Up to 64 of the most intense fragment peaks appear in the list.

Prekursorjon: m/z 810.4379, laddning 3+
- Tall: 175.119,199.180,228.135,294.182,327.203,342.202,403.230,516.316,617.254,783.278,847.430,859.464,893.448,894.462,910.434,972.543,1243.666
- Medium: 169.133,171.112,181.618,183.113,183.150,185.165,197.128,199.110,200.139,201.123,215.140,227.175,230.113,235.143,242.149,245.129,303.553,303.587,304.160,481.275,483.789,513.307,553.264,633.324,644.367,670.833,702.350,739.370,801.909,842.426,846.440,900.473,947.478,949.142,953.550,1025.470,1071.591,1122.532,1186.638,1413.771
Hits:
- VQVLTAGSLM(+15.99)GLGDVISQQLVER (99%)
Elemental formula: C104H181N29O35S | Calculated monoisotopic mass: 2428.2996 Da | Intensity explained: 41% | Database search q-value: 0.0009 | From protein: Mitochondrial inner membrane protein Mpv17 (MPV17, Q2KIN6) | Taxon: Bos taurus | Order not shown by the fragments: V1-Q2, L4-M10, G11-L12, D14-V15, S17-Q18
Assigned peaks: 175.12 -> y1, 304.16 -> y2, 403.23 -> y3, 516.32 -> y4, 644.37 -> y5, 859.46 -> y7, 972.54 -> y8, 1413.77 -> y13, 228.14 -> b2, 327.20 -> b3, 1186.64 -> b12, 1243.67 -> b13, 842.43 -> y7-NH3, 900.47 -> y17-H2O++, 200.14 -> a2, 230.11 -> internal-TAG, 342.20 -> internal-LVE

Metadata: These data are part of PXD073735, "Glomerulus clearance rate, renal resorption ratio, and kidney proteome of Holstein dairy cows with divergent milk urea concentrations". Origin (species): Bos taurus. Sample details: strain: German Holstein; material: kidney cortex and medulla; medium: total mixed ration, 15% crude protein. Cleaved with trypsin. Mass spectrometer used: Q Exactive HF.